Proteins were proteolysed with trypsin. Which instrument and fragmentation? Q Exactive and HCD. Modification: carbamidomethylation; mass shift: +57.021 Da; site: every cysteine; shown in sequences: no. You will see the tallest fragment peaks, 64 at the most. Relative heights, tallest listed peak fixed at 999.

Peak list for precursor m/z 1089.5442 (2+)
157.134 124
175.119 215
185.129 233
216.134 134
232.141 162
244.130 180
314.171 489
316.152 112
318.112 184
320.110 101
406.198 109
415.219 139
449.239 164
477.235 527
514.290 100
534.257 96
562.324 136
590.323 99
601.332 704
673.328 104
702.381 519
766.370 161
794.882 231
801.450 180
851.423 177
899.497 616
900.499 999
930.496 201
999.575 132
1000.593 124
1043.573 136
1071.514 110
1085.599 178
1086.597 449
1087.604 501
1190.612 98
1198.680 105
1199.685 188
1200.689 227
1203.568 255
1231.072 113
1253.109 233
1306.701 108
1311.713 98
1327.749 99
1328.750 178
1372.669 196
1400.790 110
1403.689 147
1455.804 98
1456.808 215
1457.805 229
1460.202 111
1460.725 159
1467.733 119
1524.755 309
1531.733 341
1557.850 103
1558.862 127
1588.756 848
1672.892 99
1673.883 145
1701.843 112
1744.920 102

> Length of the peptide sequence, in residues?
19 residues.

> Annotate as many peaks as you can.
175.119 [y(1)] | 601.332 [y(5)] | 702.381 [y(6)] | 801.450 [y(7)] | 930.496 [y(8)] | 1043.573 [y(9)] | 1190.612 [y(10)] | 1531.733 [y(13)] | 766.370 [y(13)^2] | 1588.756 [y(14)] | 794.882 [y(14)^2] | 1701.843 [y(15)] | 851.423 [y(15)^2] | 185.129 [b(2)] | 314.171 [b(3)] | 477.235 [b(4)] | 590.323 [b(5)] | 1467.733 [y(13)-64] | 1524.755 [y(14)-64] | 157.134 [a(2)] | 449.239 [a(4)] | 562.324 [a(5)] | 406.198 [int LEY]

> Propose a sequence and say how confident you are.
ALEYIGPDEM(ox)LEVTPESIR
Confidence in the match: 90%